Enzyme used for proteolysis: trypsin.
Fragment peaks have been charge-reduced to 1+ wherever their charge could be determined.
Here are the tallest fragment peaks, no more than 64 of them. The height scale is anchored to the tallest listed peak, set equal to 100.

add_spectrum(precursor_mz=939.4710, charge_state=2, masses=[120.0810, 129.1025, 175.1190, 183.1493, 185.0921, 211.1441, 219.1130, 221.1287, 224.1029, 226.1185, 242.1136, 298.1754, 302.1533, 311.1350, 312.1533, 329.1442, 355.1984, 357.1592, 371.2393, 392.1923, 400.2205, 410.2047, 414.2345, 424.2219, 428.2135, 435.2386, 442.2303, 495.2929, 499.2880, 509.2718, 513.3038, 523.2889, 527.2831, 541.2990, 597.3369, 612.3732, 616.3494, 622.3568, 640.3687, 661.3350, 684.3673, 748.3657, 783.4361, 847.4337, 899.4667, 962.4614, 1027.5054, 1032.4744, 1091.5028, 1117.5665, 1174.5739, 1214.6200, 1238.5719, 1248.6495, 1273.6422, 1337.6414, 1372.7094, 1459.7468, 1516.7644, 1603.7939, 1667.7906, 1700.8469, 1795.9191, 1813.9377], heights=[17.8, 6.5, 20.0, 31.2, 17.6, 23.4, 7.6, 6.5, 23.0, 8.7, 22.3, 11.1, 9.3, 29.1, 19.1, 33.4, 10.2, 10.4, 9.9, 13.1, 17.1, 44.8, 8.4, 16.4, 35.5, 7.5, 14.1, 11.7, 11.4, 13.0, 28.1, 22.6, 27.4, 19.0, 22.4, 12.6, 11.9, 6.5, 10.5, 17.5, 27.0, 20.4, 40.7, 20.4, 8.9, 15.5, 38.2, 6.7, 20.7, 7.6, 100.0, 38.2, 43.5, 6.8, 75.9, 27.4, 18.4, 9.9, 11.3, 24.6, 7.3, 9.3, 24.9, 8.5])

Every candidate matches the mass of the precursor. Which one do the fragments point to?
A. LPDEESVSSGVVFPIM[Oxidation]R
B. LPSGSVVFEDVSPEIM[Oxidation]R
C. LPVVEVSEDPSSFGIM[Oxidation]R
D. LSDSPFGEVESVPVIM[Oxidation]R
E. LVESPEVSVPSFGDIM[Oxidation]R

Option B. Matched b and y ions: 4 for A, 16 for B, 4 for C, 3 for D and 2 for E.

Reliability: near certain, 99%
Marked peaks: 120.0810 immonium F | 175.1190 y(1) | 183.1493 a(2) | 211.1441 b(2) | 224.1029 int PSG-H2O | 242.1136 int PSG | 298.1754 b(3) | 329.1442 int PSGS | 355.1984 b(4) | 371.2393 y(3)-CH4SO | 414.2345 a(5) | 424.2219 b(5)-H2O | 428.2135 int PSGSV | 435.2386 y(3) | 442.2303 b(5) | 513.3038 a(6) | 523.2889 b(6)-H2O | 527.2831 int PSGSVV | 541.2990 b(6) | 597.3369 y(5)-CH4SO | 612.3732 a(7) | 622.3568 b(7)-H2O | 640.3687 b(7) | 661.3350 y(5) | 684.3673 y(6)-CH4SO | 748.3657 y(6) | 783.4361 y(7)-CH4SO | 847.4337 y(7) | 962.4614 y(8) | 1027.5054 y(9)-CH4SO | 1091.5028 y(9) | 1174.5739 y(10)-CH4SO | 1238.5719 y(10) | 1273.6422 y(11)-CH4SO | 1337.6414 y(11) | 1372.7094 y(12)-CH4SO | 1459.7468 y(13)-CH4SO | 1516.7644 y(14)-CH4SO | 1603.7939 y(15)-CH4SO | 1667.7906 y(15) | 1700.8469 y(16)-CH4SO